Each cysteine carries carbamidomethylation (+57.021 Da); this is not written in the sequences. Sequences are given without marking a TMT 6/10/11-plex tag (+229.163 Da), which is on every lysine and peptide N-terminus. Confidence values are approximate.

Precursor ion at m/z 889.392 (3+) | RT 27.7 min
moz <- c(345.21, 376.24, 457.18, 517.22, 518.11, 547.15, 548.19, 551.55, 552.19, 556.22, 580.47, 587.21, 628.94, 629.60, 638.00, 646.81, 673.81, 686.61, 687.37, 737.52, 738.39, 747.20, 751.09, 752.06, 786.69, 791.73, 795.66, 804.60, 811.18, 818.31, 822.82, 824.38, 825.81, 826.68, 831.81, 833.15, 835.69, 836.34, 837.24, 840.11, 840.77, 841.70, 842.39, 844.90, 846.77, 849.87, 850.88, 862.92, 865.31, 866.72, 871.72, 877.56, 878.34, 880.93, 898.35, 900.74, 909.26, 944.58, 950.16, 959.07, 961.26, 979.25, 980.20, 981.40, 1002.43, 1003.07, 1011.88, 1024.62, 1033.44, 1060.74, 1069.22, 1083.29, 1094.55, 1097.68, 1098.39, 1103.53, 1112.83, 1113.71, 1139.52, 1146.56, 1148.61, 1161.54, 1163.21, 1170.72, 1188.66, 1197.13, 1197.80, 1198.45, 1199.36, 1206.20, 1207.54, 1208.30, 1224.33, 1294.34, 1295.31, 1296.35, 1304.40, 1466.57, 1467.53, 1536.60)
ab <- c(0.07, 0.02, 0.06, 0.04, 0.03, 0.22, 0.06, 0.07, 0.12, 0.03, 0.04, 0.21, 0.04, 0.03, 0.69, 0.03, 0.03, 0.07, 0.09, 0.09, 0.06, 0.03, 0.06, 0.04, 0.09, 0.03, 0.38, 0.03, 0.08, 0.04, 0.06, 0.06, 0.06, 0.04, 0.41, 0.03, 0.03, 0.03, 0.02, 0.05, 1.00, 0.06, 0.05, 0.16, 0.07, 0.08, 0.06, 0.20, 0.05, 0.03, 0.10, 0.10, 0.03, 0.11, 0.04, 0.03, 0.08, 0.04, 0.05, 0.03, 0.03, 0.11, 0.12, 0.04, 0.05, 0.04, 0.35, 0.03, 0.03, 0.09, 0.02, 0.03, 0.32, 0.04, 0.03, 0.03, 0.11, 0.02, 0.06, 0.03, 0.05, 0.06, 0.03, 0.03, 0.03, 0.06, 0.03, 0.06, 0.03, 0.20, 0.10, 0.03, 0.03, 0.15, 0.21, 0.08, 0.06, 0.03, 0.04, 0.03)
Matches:
* DSDKES[Phospho]GDAEDEVSCETVR (confidence 98%)
Modified residues: phosphorylation on S6
Calculated mass: 2665.1468 Da
Organism: Mus musculus
Matched peaks: y6 (751.09), y8 (979.25), y9 (1094.55), y11 (1294.34), y13 (1466.57), y16^2 (1060.74), y18^2 (1161.54), b1 (345.21), b3 (547.15), b5 (1033.44), b10^2 (786.69), y16-H3PO4^2 (1011.88), y18-H3PO4^2 (1112.83), b6-H3PO4^2 (552.19), b8-H3PO4^2 (638.00), b11-H3PO4^2 (795.66), b3 isotope (548.19)

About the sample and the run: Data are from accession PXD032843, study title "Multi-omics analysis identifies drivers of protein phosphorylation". The sample comes from Mus musculus. Sample details: strain: Collaborative Cross strains (mixed in multiplex); material: liver; treatment: fasted 6 hours; extract: Fe-NTA phosphopeptide enrichment; multiplexed samples: male and female mice of 58 Collaborative Cross strains plus pooled reference. The enzyme used for digestion was trypsin. The data were collected using CID fragmentation. Expect fragment mass errors of up to 0.5 m/z.